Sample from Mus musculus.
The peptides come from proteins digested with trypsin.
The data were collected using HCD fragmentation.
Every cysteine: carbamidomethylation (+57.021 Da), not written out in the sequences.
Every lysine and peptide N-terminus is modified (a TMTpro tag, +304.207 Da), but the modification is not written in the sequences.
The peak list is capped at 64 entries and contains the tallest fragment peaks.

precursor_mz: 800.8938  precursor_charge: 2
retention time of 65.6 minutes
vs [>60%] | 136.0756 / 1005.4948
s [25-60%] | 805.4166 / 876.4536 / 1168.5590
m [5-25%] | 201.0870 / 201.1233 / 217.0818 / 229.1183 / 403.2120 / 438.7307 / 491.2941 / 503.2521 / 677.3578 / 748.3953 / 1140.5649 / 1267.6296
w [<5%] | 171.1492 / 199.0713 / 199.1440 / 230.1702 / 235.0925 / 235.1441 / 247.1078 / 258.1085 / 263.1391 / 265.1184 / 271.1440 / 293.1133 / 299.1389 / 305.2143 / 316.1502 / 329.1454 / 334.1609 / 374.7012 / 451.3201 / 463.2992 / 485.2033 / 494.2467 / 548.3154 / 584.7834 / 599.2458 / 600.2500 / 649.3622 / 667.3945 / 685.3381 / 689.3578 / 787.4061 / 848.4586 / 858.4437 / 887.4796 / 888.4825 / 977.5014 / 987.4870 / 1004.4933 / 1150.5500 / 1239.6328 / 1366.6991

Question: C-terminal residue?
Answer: S, serine.

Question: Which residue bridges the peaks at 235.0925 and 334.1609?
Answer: A gap of 99.0684 fits valine (V), residue mass 99.0684.

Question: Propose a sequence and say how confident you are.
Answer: WGEAGAEYVVES
P(correct): 99%

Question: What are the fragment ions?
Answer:
136.0756	immonium Y
171.1492	int VV-CO
199.1440	int VV
201.0870	int EA
201.1233	int VE-CO
217.0818	y2-H2O
229.1183	int VE
235.0925	y2
235.1441	int YV-CO
258.1085	int GEA
263.1391	int YV
265.1184	int EY-CO
293.1133	int EY
305.2143	cleaved tag
316.1502	y3-H2O
329.1454	int EAGA
334.1609	y3
463.2992	a1
491.2941	b1
548.3154	b2
649.3622	a3
677.3578	b3
748.3953	b4
787.4061	b5-H2O
805.4166	b5
848.4586	a6
858.4437	b6-H2O
876.4536	b6
977.5014	a7
987.4870	b7-H2O
1005.4948	b7
1140.5649	a8
1150.5500	b8-H2O
1168.5590	b8
1239.6328	a9
1267.6296	b9
1366.6991	b10

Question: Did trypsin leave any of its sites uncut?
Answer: Zero.